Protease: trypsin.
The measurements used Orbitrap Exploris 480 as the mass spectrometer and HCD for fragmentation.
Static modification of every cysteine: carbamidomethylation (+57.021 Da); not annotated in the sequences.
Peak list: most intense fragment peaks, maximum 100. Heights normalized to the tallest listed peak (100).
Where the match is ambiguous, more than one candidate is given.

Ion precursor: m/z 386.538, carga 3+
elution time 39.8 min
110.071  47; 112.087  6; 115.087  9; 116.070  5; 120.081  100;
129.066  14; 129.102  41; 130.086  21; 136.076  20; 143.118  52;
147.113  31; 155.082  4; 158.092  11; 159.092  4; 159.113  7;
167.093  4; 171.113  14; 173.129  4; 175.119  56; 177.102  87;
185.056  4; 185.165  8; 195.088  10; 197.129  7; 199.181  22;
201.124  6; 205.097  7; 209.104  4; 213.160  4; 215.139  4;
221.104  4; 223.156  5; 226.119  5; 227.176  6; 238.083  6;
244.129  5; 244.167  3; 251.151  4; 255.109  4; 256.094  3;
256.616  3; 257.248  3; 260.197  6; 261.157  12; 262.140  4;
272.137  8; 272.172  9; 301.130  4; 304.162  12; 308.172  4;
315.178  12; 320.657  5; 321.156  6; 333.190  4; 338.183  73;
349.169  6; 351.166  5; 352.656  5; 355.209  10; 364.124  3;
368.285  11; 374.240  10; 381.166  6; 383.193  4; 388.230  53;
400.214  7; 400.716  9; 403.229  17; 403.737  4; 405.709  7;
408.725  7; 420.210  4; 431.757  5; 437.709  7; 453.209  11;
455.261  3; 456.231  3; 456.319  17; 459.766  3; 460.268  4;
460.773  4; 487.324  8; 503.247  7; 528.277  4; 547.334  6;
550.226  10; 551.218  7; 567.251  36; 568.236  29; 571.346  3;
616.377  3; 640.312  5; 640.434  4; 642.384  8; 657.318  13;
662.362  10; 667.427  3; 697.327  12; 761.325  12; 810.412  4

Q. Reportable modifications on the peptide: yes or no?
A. Yes, list oxidation on M7.

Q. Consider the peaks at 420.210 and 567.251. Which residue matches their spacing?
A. The gap is 147.041, which matches methionine (M) with oxidation, residue mass 147.035.

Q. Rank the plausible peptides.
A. AVLLGHM(ox)SADK
Estimated confidence: firm

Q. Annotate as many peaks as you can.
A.
147.113: y1
262.140: y2
167.093: y3 2+
420.210: y4
567.251: y5
352.656: y6 2+
761.325: y7
381.166: y7 2+
437.709: y8 2+
171.113: b2
129.102: y1-H2O
130.086: y1-NH3
244.129: y2-H2O
503.247: y5-CH4SO
320.657: y6-CH4SO 2+
697.327: y7-CH4SO
349.169: y7-CH4SO 2+
810.412: y8-CH4SO
405.709: y8-CH4SO 2+
143.118: a2
308.172: internal-LGH
110.071: imm. H

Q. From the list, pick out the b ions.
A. b2.

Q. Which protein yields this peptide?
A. 3-dehydroquinate synthase (aroB, A0A857DHU2), residues 311 to 321.